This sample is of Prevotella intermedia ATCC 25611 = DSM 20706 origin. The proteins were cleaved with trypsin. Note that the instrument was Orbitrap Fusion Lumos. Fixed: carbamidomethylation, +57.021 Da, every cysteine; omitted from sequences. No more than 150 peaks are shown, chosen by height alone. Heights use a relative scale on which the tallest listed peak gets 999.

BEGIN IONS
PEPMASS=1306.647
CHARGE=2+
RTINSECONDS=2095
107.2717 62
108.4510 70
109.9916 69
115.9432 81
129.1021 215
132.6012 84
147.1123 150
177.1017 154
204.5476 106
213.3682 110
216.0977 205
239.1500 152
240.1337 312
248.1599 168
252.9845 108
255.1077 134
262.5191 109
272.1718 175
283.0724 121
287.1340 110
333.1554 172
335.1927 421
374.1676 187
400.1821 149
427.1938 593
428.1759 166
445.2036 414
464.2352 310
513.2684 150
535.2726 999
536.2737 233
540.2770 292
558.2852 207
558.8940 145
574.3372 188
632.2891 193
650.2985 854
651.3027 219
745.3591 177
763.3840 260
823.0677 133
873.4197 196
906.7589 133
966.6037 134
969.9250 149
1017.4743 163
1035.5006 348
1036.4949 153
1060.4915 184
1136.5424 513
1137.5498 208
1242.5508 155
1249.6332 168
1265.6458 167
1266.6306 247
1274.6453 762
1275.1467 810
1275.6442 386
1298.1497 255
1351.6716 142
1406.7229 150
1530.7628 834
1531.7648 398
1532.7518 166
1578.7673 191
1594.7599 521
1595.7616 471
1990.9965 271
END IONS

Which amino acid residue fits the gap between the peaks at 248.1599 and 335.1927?
Gap of 87.0328 observed, consistent with residue mass 87.0320 for serine (S).

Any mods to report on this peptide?
Yes, the peptide carries oxidation on M12 and deamidation on N21.

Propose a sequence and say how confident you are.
{"GTNTAIGFQKPM[Oxidation]TITGGGTLN[Deamidated]AESTK": "95%"}

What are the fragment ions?
y1-H2O (129.1021), y1 (147.1123), internal TN (216.0977), y2 (248.1599), b3-H2O (255.1077), internal NTA (287.1340), internal GFQ (333.1554), y3 (335.1927), b4 (374.1676), b5-H2O (427.1938), b5-NH3 (428.1759), b5 (445.2036), y4 (464.2352), y5 (535.2726), y5 iso1 (536.2737), b6-H2O (540.2770), b6 (558.2852), y6-H2O (632.2891), y6 (650.2985), y6 iso1 (651.3027), b8-NH3 (745.3591), y7 (763.3840), y11 (1035.5006), y11 iso1 (1036.4949), y12 (1136.5424), y12 iso1 (1137.5498), y13 (1249.6332), parent-CH4SO(2+) (1274.6453), parent-CH4SO(2+) iso1 (1275.1467), parent-CH4SO(2+) iso2 (1275.6442), y16-CH4SO (1530.7628), y16-CH4SO iso1 (1531.7648), y16 (1594.7599), y16 iso1 (1595.7616), y20-CH4SO (1990.9965)

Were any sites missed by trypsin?
Zero.

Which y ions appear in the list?
y1, y2, y3, y4, y5, y6, y7, y11, y12, y13 and y16.

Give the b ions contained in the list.
b4, b5 and b6.

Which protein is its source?
Peptidase (D2S45_08775, A0A425VMX0), residues 304 to 329.